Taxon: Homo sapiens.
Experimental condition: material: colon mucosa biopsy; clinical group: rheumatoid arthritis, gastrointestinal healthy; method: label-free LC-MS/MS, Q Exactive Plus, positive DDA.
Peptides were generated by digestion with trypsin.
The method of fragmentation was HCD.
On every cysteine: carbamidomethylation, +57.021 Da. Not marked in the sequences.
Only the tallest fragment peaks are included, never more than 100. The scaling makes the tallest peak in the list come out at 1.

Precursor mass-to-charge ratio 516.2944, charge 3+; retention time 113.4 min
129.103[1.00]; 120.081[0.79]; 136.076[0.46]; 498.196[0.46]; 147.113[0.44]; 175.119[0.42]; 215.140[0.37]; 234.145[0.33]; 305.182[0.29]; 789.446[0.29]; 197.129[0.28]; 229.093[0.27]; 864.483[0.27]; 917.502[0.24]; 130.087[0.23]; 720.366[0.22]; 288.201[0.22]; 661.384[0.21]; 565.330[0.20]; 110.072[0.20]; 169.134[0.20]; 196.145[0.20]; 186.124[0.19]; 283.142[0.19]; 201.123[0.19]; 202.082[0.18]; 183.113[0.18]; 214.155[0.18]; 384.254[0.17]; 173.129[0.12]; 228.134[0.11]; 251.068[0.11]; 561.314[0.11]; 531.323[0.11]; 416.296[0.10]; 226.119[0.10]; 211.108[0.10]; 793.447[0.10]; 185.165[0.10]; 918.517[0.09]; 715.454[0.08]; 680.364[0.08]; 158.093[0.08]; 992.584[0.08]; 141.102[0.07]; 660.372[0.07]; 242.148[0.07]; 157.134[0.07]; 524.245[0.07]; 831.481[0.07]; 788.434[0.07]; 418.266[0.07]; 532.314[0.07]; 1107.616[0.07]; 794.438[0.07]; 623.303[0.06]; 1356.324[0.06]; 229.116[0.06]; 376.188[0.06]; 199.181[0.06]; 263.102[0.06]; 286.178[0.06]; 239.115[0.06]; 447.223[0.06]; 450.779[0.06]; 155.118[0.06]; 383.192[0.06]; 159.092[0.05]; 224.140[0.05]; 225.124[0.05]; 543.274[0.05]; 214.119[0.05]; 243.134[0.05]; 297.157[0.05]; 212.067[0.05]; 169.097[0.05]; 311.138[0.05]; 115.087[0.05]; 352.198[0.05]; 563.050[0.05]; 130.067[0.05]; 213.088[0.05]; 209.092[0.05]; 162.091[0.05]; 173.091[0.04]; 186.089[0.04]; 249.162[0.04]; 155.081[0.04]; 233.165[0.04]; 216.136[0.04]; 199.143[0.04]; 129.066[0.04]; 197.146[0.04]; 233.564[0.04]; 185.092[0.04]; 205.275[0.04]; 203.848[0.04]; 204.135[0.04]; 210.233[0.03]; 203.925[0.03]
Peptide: INNVNKALDFIASK
Conf.: 0.85
Alternative assignments: another sequence or form, 0.15
Modified residues: none | Explained intensity: 34% | Bonds covered: 10 of 13 | Residues the ladder does not order: I1-N2, N3-N5
Identified fragments:
m/z 120.08: imm. F
m/z 129.10: y1-H2O
m/z 130.09: y1-NH3
m/z 147.11: y1
m/z 201.12: y4-NH3++
m/z 211.11: b2-NH3
m/z 216.14: y2-H2O
m/z 228.13: b2
m/z 234.15: y2
m/z 305.18: y3
m/z 376.19: internal LDF
m/z 418.27: y4
m/z 447.22: internal ALDF
m/z 565.33: y5
m/z 660.37: y12++
m/z 680.36: y6
m/z 793.45: y7
m/z 864.48: y8
m/z 992.58: y9